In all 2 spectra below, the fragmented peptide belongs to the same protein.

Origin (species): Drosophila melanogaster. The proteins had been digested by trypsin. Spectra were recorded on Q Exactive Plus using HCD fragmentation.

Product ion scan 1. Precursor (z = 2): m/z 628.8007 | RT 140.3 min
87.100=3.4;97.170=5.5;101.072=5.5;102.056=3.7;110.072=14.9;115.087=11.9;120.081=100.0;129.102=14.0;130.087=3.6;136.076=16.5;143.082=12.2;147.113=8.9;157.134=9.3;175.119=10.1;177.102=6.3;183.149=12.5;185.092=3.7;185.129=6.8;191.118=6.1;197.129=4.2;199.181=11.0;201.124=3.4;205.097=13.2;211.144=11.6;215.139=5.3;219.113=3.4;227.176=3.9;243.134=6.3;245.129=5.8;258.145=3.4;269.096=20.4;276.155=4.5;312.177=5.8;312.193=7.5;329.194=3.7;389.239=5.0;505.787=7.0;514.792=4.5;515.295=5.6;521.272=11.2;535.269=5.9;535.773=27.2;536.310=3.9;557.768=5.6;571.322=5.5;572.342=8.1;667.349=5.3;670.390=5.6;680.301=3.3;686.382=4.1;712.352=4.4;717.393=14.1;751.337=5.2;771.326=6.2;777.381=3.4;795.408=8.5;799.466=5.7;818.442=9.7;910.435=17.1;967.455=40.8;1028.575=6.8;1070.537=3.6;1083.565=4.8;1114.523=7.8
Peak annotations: 147.113 is y1 +K; 276.155 is y2 +E; 389.239 is y3 +I; 536.310 is y4 +F; 667.349 is y5 +M; 795.408 is y7 +GA; 910.435 is y8 +N[Deamidated]; 967.455 is y9 +G; 1114.523 is y10 +F; 557.768 is y10(2+); 143.082 is b2 +AA; 129.102 is y1-18; 130.087 is y1-17; 258.145 is y2-18; 115.087 is a2; 102.056 is imm(E); 120.081 is imm(F)
Candidate sequences:
- AAFGN[Deamidated]GAMFIEK | 0.99

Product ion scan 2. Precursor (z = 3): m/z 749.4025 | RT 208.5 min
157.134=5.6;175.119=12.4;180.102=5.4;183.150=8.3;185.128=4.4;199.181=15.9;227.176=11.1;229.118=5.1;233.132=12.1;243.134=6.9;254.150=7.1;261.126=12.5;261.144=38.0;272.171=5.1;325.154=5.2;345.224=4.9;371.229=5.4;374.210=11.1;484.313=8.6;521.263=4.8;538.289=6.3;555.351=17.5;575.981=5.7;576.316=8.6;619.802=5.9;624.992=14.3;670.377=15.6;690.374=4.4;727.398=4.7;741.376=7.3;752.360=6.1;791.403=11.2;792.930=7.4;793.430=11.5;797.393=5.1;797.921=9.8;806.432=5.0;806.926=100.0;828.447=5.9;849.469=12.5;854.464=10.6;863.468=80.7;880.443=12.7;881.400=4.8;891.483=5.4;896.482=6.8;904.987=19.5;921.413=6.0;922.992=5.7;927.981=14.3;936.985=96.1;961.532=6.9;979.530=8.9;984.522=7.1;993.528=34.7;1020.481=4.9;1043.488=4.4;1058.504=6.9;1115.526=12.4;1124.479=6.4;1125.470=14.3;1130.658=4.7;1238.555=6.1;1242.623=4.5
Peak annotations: 261.144 is y2 +IE; 521.263 is y4 +M[Oxidation]I; 371.229 is b3 +KLE; 484.313 is b4 +I; 555.351 is b5 +A; 670.377 is b6 +N[Deamidated]; 727.398 is b7 +G; 828.447 is b8 +T; 806.926 is b15(2+); 863.468 is b16(2+) +I; 936.985 is b17(2+) +M[Oxidation]; 993.528 is b18(2+) +I; 243.134 is y2-18; 741.376 is b14-18(2+); 797.921 is b15-18(2+); 854.464 is b16-18(2+); 927.981 is b17-18(2+); 984.522 is b18-18(2+); 157.134 is IA-28 internal; 185.128 is IA internal; 199.181 is LI-28 internal; 227.176 is LI internal; 229.118 is DL internal; 233.132 is IM[Oxidation]-28 internal; 261.126 is IM[Oxidation] internal; 374.210 is LIM[Oxidation] internal
Candidate sequences:
- KLEIAN[Deamidated]GTKLEGEDLIM[Oxidation]IIE | 0.99

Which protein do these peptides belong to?
Pyruvate carboxylase (Pcb, Q0E9E2).

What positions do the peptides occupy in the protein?
AAFGNGAMFIEK (228-239), KLEIANGTKLEGEDLIMIIE (1178-1197).

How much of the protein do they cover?
32 of 1197 residues covered (3%).